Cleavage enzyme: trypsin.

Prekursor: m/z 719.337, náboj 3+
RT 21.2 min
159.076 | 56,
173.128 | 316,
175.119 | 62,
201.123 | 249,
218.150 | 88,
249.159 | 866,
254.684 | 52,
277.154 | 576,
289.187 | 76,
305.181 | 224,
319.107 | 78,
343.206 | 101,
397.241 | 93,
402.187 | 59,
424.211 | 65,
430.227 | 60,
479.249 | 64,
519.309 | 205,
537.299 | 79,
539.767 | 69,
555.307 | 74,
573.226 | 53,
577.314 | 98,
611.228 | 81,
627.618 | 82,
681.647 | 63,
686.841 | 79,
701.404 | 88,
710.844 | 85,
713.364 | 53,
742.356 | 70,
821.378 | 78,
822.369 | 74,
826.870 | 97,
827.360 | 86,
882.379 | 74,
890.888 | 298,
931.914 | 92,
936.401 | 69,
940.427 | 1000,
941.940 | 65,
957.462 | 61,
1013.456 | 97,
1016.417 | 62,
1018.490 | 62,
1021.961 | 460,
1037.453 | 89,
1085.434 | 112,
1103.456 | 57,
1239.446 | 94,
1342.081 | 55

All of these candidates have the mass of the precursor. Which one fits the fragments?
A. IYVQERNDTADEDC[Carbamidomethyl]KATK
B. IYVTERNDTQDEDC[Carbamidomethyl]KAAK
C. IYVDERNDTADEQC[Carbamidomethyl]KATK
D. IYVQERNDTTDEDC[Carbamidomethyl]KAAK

IYVQERNDTTDEDC[Carbamidomethyl]KAAK, labeled D. b and y ions with a match: 7 for A, 9 for B, 4 for C and 12 for D.

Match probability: 99%
Fragment ions: y2-NH3 at 201.123; y2 at 218.150; a2 at 249.159; b2 at 277.154; y3 at 289.187; y7-H2O²⁺ at 402.187; y5 at 577.314; y7 at 821.378; y14²⁺ at 826.870; y15-NH3²⁺ at 882.379; y15²⁺ at 890.888; y16-NH3²⁺ at 931.914; y8 at 936.401; y16²⁺ at 940.427; y17-NH3²⁺ at 1013.456; b8 at 1018.490; y17²⁺ at 1021.961; y9 at 1037.453